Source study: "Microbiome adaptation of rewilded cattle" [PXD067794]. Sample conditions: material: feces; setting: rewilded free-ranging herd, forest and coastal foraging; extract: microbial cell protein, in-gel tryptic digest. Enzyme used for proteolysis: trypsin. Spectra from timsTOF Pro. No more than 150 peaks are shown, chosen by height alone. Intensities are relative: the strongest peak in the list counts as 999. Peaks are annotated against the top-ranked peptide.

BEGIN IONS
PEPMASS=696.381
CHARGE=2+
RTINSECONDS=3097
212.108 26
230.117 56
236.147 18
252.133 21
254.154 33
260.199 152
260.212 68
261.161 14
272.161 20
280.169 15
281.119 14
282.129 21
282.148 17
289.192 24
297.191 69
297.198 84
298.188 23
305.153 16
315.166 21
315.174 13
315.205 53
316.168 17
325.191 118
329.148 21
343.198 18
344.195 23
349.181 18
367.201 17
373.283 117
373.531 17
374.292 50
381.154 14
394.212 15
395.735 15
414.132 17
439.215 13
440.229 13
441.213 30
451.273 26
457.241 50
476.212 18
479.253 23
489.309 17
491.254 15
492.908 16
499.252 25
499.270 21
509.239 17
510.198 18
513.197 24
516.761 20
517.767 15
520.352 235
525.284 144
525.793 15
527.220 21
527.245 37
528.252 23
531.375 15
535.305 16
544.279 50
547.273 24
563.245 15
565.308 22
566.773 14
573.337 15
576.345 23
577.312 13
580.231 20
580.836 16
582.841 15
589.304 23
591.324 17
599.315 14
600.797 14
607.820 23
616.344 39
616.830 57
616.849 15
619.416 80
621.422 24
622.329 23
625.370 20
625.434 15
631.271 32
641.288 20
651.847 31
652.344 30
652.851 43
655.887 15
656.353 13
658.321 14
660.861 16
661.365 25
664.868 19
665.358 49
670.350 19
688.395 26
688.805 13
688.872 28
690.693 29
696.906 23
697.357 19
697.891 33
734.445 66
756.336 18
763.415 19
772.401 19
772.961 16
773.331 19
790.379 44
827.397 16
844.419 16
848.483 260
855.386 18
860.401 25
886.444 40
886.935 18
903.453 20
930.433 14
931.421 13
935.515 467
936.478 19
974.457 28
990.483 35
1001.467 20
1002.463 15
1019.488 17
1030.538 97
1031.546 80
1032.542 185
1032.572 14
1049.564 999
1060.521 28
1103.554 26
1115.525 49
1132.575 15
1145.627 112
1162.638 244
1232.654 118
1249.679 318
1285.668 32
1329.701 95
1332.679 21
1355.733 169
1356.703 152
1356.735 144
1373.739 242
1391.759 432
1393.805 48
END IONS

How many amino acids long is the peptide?
Peptide length = 13 residues.

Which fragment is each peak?
230.117 b3+; 260.199 y2+; 261.161 internal-FI; 272.161 internal-ASL; 315.166 internal-SLN; 315.205 a4+; 325.191 b4-H2O+; 329.148 internal-NDV; 343.198 b4+; 373.283 y3+; 457.241 b5+; 476.212 internal-NDVF; 520.352 y4+; 525.284 y9++; 527.245 b6-NH3+; 528.252 b6-NH3+ 13C; 544.279 b6+; 616.344 y11-H2O++; 616.830 y11-NH3++; 616.849 y11-H2O++ 13C; 619.416 y5+; 641.288 b7-NH3+; 651.847 y12-H2O++; 652.344 y12-H2O++ 13C; 652.851 y12-H2O++ 13C2; 658.321 b7+; 660.861 y12++; 661.365 y12++ 13C; 734.445 y6+; 773.331 b8+; 848.483 y7+; 855.386 b9-NH3+; 935.515 y8+; 1001.467 b10-H2O+; 1002.463 b10-H2O+ 13C; 1019.488 b10+; 1032.542 y9-NH3+; 1049.564 y9+; 1115.525 b11-NH3+; 1132.575 b11+; 1145.627 y10-NH3+; 1162.638 y10+; 1232.654 y11-NH3+; 1249.679 y11+; 1391.759 p+

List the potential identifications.
AASLNSNDVFILK (prob. 99%)

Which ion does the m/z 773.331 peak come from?
m/z 773.331 corresponds to b8+, i.e. the first 8 residues (AASLNSND), charge 1+.

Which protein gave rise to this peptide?
Villin-1 (VIL1, Q3SZP7), residues 537 to 549.

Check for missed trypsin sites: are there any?
No, none.